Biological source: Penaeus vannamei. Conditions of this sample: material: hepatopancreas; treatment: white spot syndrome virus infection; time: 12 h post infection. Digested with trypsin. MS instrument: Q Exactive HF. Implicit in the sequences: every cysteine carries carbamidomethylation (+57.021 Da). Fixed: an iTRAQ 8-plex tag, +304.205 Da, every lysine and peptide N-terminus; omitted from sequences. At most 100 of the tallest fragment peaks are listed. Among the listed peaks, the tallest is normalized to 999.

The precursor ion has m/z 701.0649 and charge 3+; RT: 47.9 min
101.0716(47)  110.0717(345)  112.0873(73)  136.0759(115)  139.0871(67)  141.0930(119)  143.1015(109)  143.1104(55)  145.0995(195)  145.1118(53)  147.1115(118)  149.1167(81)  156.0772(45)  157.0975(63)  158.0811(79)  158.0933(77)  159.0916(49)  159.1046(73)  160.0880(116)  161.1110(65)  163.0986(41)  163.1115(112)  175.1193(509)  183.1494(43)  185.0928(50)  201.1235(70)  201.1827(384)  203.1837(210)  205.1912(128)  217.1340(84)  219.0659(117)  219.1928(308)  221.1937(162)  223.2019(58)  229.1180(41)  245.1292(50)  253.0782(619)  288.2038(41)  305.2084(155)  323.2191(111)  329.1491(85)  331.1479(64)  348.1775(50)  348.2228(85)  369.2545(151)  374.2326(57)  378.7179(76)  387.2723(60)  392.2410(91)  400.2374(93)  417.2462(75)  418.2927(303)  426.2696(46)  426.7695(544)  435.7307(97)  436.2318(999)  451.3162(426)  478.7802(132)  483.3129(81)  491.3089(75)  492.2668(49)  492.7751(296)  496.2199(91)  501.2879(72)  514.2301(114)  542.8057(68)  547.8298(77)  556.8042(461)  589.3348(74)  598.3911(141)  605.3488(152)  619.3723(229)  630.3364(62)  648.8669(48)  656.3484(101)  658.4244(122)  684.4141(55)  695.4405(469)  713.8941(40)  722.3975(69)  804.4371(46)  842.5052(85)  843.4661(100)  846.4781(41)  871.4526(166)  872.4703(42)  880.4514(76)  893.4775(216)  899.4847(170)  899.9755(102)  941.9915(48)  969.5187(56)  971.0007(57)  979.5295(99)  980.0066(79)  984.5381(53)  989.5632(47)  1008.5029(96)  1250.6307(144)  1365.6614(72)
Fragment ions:
* 451.3162 = y1 +K
* 598.3911 = y2 +F
* 695.4405 = y3 +P
* 348.2228 = y3++
* 842.5052 = y4 +F
* 989.5632 = y5 +F
* 392.2410 = b1 +S
* 491.3089 = b2 +V
* 619.3723 = b3 +Q
* 378.7179 = b4++ +H
* 871.4526 = b5 +D
* 436.2318 = b5++
* 984.5381 = b6 +I
* 492.7751 = b6++
* 556.8042 = b7++ +Q
* 630.3364 = b8++ +F
* 846.4781 = y11-H2O++
* 843.4661 = a5
* 101.0716 = Q immonium
* 110.0717 = H immonium
Suggested sequence: SVQHDIQFFPFK (0.99)
Modified residues: only the fixed ones
Error: +5.3 ppm
Explained intensity: 32%
Bonds covered: 11 of 11